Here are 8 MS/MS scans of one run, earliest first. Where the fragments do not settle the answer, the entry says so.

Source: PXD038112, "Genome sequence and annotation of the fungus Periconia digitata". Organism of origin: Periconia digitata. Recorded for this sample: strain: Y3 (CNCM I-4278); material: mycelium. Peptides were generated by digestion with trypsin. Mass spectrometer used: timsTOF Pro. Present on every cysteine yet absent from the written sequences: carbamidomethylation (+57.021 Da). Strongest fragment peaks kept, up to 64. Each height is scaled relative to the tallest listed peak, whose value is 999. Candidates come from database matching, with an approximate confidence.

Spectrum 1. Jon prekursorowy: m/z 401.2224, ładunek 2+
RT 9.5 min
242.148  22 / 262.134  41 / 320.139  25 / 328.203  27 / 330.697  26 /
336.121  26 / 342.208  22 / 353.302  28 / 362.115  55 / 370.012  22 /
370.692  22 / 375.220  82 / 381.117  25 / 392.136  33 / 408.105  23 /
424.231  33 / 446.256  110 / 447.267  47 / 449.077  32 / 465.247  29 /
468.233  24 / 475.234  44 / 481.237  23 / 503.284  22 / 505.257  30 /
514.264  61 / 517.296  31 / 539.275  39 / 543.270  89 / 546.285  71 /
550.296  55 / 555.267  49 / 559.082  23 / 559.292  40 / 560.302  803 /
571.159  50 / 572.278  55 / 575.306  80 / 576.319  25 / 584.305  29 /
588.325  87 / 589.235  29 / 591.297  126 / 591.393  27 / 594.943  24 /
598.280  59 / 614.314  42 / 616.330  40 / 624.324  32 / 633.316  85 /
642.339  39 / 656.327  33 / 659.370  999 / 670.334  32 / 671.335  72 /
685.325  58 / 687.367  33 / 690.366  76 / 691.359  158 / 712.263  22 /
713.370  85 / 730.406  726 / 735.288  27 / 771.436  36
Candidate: AAVNALDK
Confidence in the match: 90%
Observed mass: 800.430 Da
Order not shown by the fragments: D7-K8
Annotated peaks: 262.134: y2 | 375.220: y3 | 446.256: y4 | 560.302: y5 | 659.370: y6 | 730.406: y7 | 242.148: b3 | 543.270: y5-NH3 | 642.339: y6-NH3 | 713.370: y7-NH3

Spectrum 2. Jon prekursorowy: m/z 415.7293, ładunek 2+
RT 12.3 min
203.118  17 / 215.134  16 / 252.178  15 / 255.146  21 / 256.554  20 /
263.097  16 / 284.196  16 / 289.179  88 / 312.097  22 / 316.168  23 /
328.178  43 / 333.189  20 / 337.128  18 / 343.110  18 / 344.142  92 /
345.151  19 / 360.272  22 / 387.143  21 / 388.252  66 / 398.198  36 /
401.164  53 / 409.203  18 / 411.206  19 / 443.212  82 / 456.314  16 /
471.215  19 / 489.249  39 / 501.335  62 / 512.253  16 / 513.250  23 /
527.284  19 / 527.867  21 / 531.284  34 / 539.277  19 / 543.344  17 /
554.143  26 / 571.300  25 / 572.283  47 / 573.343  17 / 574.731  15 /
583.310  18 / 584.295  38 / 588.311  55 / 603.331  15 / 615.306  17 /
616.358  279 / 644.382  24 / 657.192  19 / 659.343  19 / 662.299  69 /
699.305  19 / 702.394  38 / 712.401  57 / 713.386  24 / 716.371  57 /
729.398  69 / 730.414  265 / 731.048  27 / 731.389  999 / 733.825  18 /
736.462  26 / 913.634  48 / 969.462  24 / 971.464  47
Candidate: VDDIVAAK
Confidence in the match: 80%
Observed mass: 829.444 Da
Annotated peaks: 289.179: y3 | 388.252: y4 | 501.335: y5 | 616.358: y6 | 731.389: y7 | 443.212: b4 | 713.386: y7-H2O | 284.196: int IVA | 344.142: int DDI

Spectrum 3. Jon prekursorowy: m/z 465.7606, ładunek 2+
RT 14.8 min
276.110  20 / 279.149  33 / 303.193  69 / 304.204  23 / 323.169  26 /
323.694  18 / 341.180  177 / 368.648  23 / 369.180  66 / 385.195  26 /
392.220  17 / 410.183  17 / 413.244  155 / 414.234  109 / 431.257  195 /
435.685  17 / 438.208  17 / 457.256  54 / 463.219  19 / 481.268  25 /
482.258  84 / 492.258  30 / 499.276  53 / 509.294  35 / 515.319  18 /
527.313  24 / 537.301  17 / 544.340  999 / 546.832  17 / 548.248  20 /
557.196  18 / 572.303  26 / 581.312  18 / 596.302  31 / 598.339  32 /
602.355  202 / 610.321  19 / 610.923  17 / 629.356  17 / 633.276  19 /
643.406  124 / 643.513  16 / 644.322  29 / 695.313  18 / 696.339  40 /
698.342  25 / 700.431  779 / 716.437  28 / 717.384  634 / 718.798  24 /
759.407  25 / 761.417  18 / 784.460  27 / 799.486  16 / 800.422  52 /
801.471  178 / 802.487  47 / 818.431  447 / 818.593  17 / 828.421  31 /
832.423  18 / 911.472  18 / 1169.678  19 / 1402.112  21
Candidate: ETGVLQVGK
Confidence in the match: 98%
Observed mass: 929.507 Da
Order not shown by the fragments: Q6-K9
Annotated peaks: 431.257: y4 | 544.340: y5 | 643.406: y6 | 700.431: y7 | 801.471: y8 | 413.244: y4-H2O | 414.234: y4-NH3 | 527.313: y5-NH3 | 482.258: b5-H2O | 610.321: b6-H2O

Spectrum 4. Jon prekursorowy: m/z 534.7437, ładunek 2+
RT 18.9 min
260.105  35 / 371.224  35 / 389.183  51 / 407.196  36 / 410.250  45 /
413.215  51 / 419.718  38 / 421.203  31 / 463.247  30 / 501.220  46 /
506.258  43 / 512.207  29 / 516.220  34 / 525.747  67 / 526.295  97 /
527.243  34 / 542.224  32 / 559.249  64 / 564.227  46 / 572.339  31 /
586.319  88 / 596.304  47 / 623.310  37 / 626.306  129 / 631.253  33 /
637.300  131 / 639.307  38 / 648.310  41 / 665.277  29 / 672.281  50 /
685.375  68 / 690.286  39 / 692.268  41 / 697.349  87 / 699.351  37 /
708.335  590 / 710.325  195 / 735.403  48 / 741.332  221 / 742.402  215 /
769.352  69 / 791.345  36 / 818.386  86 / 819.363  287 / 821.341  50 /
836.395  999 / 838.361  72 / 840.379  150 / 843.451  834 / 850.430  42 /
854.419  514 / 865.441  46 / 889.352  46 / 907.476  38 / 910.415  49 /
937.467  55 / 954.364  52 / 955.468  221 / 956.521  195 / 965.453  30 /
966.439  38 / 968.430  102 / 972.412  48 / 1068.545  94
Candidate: TMQAMVEMK
Confidence in the match: 98%
Observed mass: 1067.473 Da
Order not shown by the fragments: T1-M2, M8-K9
Annotated peaks: 407.196: y3 | 506.258: y4 | 637.300: y5 | 708.335: y6 | 836.395: y7 | 791.345: b7 | 389.183: y3-H2O | 818.386: y7-H2O | 819.363: y7-NH3 | 525.747: precursor-H2O^2+

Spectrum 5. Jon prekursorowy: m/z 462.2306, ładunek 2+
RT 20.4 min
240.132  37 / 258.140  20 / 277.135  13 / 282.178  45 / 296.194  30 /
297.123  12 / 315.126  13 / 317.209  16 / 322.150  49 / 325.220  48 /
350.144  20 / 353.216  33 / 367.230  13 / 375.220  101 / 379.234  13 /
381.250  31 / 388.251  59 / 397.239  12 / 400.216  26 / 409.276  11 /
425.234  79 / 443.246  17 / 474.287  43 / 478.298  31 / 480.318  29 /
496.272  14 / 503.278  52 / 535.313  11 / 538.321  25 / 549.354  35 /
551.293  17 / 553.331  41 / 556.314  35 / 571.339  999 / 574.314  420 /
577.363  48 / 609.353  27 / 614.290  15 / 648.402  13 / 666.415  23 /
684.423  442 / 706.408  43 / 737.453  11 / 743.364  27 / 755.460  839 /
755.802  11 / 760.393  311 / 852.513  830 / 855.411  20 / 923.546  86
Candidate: unidentified
Observed mass: 922.447 Da

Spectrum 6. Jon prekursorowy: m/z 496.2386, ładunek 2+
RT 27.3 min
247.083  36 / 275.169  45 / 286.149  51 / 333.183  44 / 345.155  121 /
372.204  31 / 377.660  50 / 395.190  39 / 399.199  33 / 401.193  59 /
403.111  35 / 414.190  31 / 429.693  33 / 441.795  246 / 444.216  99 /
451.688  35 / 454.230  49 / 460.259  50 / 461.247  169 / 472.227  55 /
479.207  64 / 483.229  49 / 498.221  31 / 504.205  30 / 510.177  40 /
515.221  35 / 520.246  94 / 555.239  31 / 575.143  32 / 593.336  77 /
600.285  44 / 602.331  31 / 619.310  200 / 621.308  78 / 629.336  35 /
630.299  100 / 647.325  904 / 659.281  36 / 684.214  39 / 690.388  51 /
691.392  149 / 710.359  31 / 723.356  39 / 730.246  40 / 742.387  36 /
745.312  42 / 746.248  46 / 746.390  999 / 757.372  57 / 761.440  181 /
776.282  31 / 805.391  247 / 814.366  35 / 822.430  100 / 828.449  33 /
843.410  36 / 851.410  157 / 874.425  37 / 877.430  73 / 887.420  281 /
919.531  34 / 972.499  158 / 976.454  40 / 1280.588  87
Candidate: NMVWWQK
Confidence in the match: 90%
Observed mass: 990.463 Da
Order not shown by the fragments: Q6-K7
Annotated peaks: 275.169: y2 | 461.247: y3 | 647.325: y4 | 746.390: y5 | 877.430: y6 | 345.155: b3 | 444.216: y3-NH3 | 630.299: y4-NH3 | 472.227: int VWW | 600.285: int VWWQ

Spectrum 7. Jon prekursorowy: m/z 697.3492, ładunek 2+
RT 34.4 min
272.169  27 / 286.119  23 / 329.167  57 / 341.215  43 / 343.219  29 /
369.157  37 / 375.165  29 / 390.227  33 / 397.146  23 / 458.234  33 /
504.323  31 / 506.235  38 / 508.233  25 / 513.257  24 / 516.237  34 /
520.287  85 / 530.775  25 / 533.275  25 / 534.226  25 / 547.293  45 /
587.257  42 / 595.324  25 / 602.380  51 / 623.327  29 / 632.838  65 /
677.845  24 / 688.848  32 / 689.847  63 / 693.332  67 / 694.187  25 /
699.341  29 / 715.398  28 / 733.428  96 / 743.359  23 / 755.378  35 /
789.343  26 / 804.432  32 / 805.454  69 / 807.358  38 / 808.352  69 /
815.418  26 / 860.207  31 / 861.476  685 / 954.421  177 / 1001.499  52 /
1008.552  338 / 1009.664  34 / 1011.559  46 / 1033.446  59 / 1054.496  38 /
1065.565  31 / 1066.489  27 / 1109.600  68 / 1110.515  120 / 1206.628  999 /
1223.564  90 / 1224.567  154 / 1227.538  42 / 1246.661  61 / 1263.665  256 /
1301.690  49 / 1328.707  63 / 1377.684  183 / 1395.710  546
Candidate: AVIGVFDGDFTPR
Confidence in the match: 80%
Observed mass: 1392.684 Da
Annotated peaks: 272.169: y2 | 520.287: y4 | 807.358: y7 | 954.421: y8 | 1110.515: y10 | 341.215: b4 | 789.343: y7-H2O | 688.848: precursor-NH3^2+
Further peaks fit a co-eluting peptide: MGPTFGAMVLSGVK [z=2] - 286.119: b3 | 602.380: y6 | 861.476: y9 | 1008.552: y10 | 1109.600: y11 | 1263.665: y13

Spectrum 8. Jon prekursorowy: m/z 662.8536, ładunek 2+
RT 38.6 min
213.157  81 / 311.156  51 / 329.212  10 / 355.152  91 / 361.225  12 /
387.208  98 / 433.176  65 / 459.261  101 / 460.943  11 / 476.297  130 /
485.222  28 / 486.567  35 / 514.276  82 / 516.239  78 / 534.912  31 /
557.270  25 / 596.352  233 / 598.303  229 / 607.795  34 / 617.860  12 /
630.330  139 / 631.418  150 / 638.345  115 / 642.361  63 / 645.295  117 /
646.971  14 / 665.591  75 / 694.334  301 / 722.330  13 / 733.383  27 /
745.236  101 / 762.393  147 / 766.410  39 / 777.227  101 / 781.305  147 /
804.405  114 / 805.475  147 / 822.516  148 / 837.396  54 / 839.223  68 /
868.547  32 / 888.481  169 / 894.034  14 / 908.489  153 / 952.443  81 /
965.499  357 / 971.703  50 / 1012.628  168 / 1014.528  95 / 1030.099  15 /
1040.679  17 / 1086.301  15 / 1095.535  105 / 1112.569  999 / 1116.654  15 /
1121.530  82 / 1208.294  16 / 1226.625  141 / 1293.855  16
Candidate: VLFGTLDFIDGK
Confidence in the match: 65%
Observed mass: 1323.693 Da
Annotated peaks: 694.334: y6 | 908.489: y8 | 965.499: y9 | 1112.569: y10 | 213.157: b2 | 1095.535: y10-NH3